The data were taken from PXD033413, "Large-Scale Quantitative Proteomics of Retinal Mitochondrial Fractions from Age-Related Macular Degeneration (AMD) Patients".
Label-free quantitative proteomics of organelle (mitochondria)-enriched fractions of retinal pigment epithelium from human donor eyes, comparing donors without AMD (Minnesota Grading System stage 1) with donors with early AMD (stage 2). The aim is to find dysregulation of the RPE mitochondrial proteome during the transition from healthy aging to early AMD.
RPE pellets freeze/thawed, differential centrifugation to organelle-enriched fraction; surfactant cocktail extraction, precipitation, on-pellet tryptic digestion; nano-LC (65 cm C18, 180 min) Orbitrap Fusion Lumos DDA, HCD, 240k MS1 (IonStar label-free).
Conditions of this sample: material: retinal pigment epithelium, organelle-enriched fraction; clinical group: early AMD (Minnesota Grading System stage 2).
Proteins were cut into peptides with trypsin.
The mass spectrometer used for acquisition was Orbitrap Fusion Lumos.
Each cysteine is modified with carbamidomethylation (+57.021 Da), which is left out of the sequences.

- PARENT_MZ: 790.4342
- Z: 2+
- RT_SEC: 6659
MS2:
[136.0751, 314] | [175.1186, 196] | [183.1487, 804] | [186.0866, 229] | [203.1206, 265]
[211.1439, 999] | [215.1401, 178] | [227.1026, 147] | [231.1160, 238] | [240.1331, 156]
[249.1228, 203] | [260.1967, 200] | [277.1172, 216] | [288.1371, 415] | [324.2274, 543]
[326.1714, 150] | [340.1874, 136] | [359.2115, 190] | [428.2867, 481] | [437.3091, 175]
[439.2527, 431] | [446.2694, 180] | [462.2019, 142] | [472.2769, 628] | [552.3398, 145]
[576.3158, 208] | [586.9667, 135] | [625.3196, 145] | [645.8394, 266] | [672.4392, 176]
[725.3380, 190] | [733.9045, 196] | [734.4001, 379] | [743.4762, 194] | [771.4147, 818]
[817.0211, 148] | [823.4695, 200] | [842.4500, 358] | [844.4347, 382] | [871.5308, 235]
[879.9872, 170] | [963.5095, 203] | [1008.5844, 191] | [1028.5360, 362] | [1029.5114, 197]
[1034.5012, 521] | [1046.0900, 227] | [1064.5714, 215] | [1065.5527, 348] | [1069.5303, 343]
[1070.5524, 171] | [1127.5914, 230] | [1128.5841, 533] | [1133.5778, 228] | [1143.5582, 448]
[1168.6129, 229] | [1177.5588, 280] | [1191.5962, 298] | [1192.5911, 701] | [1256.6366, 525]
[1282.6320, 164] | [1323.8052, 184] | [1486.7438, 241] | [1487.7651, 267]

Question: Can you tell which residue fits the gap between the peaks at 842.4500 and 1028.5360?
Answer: The spacing of 186.0860 matches tryptophan (W), whose residue mass is 186.0793.

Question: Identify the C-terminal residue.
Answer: Lysine [K].

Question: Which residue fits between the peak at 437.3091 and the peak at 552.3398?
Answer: The gap is 115.0307, which matches aspartate (D), residue mass 115.0269.

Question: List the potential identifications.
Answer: LPILDWAPHYNLK (0.99)

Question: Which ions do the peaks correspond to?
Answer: 136.0751 [imm(Y)], 183.1487 [a2+], 211.1439 [b2+], 260.1967 [y2+], 324.2274 [b3+], 437.3091 [b4+], 439.2527 [internal PILD], 552.3398 [b5+], 771.4147 [y6+], 842.4500 [y7+], 1028.5360 [y8+], 1143.5582 [y9+], 1256.6366 [y10+]

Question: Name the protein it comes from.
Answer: Anion exchange transporter (SLC26A7, Q8TE54), residues 32 to 44.

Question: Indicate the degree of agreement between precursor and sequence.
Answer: Compared with the calculated m/z (790.4352), the error amounts to -1.3 ppm.